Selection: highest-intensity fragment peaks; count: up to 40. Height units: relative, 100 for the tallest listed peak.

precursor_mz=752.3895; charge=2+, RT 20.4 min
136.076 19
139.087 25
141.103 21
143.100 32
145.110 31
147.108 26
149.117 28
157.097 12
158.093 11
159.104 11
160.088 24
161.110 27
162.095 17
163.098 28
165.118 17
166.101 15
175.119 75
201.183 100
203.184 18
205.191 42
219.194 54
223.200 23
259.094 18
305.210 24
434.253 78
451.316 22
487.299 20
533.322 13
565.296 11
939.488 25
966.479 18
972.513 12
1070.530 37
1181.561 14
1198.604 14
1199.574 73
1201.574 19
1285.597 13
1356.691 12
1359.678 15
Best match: [iTRAQ8plex]-EMGSSVALYSR
Certainty: good, 90%
Other candidates: none
PTMs: an iTRAQ 8-plex tag on the N-terminus
Bond coverage: 4 of 10
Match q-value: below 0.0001
Fragment annotation:
* 136.08 = immonium Y
* 158.09 = y1-NH3
* 175.12 = y1
* 305.21 = tag ion
* 434.25 = b1
* 565.30 = b2
* 939.49 = y9
* 966.48 = b7
* 1070.53 = y10

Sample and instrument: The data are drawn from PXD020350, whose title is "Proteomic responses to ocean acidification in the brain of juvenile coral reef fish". The specimen is from Acanthochromis polyacanthus. Conditions of this sample: material: whole brain; time: juvenile, 5 weeks old; extract: protein, tryptic peptides, SCX fractionated; mixed channels: control and elevated CO2 (short-term, long-term, inter-generational) for sensitive and tolerant parental phenotypes. Peptides were produced with trypsin as the protease. Measured on Q Exactive HF.